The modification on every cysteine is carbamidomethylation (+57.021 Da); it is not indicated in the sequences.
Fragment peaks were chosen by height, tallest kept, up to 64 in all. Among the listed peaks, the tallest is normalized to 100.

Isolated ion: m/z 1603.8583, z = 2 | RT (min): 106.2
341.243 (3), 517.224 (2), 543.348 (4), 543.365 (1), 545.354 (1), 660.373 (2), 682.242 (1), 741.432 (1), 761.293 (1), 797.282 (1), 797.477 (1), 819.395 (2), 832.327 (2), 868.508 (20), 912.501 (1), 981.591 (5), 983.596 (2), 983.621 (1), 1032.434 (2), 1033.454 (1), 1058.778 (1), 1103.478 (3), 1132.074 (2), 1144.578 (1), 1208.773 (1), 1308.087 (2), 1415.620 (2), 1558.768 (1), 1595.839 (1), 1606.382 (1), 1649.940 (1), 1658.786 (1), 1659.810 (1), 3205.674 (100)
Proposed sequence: DAETQTDASIAIEIVTPEDIILPLDPVSLK (prob. 90%)
Formula: C142H236N32O51; Precursor error: +5.1 ppm; Bond coverage: 9 of 29; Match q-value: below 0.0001; Precursor neutral mass: 3205.702 Da
Explained peaks:
- 543.35: y5
- 761.29: b7
- 832.33: b8
- 868.51: y8
- 981.59: y9
- 1032.43: b10
- 1103.48: b11
- 1649.94: y15
- 1658.79: b16

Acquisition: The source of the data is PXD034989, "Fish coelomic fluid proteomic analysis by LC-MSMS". The digestion used trypsin. Acquired on timsTOF Pro.